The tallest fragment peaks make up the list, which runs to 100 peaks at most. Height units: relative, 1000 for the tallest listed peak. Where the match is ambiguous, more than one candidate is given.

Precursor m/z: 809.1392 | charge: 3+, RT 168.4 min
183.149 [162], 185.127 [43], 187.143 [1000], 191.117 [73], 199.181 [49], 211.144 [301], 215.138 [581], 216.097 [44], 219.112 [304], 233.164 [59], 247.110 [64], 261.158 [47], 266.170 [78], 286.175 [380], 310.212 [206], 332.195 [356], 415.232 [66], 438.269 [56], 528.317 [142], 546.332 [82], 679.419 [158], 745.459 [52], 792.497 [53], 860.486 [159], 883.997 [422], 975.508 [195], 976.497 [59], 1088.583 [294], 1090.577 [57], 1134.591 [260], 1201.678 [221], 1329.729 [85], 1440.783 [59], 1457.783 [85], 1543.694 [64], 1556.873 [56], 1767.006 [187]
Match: TLAFLIPLVQQIIDDKQTAGLK (0.99)
Elemental formula: C112H189N27O32
Precursor mass error: -1.4 ppm
Backbone bonds with an ion: 12 of 21
Organism: Saccharomyces cerevisiae
Order taken from the database: T1-L2, F4-L5, P7-L8, K16-K22
Fragment matches:
183.149	internal IP-CO
185.127	internal LA
187.143	a2
191.117	internal AF-CO
211.144	internal IP
215.138	b2
219.112	internal AF
233.164	internal FL-CO
261.158	internal FL
286.175	b3
310.212	internal PLV
332.195	internal LAF
415.232	b4-H2O
438.269	internal PLVQ
528.317	b5-H2O
546.332	b5
745.459	y7
860.486	y8
883.997	y16 2+
975.508	y9
1088.583	y10
1201.678	y11
1329.729	y12
1440.783	y13-NH3
1457.783	y13
1556.873	y14
1767.006	y16

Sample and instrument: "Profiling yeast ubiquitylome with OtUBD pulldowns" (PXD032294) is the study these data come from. The origin of the sample is Saccharomyces cerevisiae. Conditions of this sample: material: whole cell lysate, affinity pulldown eluate; medium: YPD; time: mid-exponential phase. Cleaved with trypsin. The instrument in this experiment was Q Exactive.